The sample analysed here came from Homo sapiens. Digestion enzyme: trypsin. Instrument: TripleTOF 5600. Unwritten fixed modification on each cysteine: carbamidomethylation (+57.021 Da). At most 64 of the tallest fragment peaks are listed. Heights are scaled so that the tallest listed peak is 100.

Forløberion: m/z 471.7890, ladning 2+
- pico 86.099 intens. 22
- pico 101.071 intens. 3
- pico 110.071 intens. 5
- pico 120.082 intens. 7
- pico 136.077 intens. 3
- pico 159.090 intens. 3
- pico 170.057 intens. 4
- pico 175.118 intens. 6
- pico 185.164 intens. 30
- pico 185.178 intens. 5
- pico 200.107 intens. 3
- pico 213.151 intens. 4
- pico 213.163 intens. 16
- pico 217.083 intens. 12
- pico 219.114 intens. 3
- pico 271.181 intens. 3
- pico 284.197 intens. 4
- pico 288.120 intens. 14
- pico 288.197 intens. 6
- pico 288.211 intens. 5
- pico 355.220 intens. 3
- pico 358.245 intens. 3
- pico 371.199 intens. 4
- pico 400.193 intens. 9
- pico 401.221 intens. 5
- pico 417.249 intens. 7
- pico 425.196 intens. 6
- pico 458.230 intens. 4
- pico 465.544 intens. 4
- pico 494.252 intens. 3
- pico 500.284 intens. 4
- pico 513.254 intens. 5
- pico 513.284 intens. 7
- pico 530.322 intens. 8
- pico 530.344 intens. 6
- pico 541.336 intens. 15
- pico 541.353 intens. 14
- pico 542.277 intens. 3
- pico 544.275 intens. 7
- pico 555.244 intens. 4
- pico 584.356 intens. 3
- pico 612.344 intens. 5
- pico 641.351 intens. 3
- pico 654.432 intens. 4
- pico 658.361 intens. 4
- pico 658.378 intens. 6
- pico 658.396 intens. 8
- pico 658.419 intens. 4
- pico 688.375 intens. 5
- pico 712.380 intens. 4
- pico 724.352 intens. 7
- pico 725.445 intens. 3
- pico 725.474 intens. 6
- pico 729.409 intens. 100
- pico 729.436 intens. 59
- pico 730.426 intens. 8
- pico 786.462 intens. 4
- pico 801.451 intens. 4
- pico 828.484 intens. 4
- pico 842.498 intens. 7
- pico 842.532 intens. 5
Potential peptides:
1. VIAQLEIR at M+1 | strong
2. IVAEIKNR | very weak
Mods: none
Elemental formula: C42H76N12O12
Intensity explained: 33%
Cleavages seen: 6 of 7
Neutral mass: 941.563 Da (M+1 peak)
Residues the ladder does not order: E6-I7
Ion assignments under the best match:
- pico 86.099 intens. 22 <immonium L/I>
- pico 101.071 intens. 3 <immonium Q>
- pico 110.071 intens. 5 <n/a>
- pico 120.082 intens. 7 <n/a>
- pico 136.077 intens. 3 <n/a>
- pico 159.090 intens. 3 <n/a>
- pico 170.057 intens. 4 <n/a>
- pico 175.118 intens. 6 <y1>
- pico 185.164 intens. 30 <a2>
- pico 185.178 intens. 5 <n/a>
- pico 200.107 intens. 3 <n/a>
- pico 213.151 intens. 4 <n/a>
- pico 213.163 intens. 16 <b2>
- pico 217.083 intens. 12 <n/a>
- pico 219.114 intens. 3 <n/a>
- pico 271.181 intens. 3 <y2-NH3>
- pico 284.197 intens. 4 <b3>
- pico 288.120 intens. 14 <n/a>
- pico 288.197 intens. 6 <n/a>
- pico 288.211 intens. 5 <n/a>
- pico 355.220 intens. 3 <n/a>
- pico 358.245 intens. 3 <n/a>
- pico 371.199 intens. 4 <n/a>
- pico 400.193 intens. 9 <n/a>
- pico 401.221 intens. 5 <n/a>
- pico 417.249 intens. 7 <y3>
- pico 425.196 intens. 6 <n/a>
- pico 458.230 intens. 4 <n/a>
- pico 465.544 intens. 4 <n/a>
- pico 494.252 intens. 3 <n/a>
- pico 500.284 intens. 4 <n/a>
- pico 513.254 intens. 5 <n/a>
- pico 513.284 intens. 7 <n/a>
- pico 530.322 intens. 8 <y4>
- pico 530.344 intens. 6 <n/a>
- pico 541.336 intens. 15 <n/a>
- pico 541.353 intens. 14 <n/a>
- pico 542.277 intens. 3 <n/a>
- pico 544.275 intens. 7 <n/a>
- pico 555.244 intens. 4 <n/a>
- pico 584.356 intens. 3 <n/a>
- pico 612.344 intens. 5 <n/a>
- pico 641.351 intens. 3 <y5-NH3>
- pico 654.432 intens. 4 <n/a>
- pico 658.361 intens. 4 <n/a>
- pico 658.378 intens. 6 <n/a>
- pico 658.396 intens. 8 <y5>
- pico 658.419 intens. 4 <n/a>
- pico 688.375 intens. 5 <n/a>
- pico 712.380 intens. 4 <n/a>
- pico 724.352 intens. 7 <n/a>
- pico 725.445 intens. 3 <n/a>
- pico 725.474 intens. 6 <n/a>
- pico 729.409 intens. 100 <n/a>
- pico 729.436 intens. 59 <y6>
- pico 730.426 intens. 8 <n/a>
- pico 786.462 intens. 4 <n/a>
- pico 801.451 intens. 4 <n/a>
- pico 828.484 intens. 4 <n/a>
- pico 842.498 intens. 7 <y7>
- pico 842.532 intens. 5 <n/a>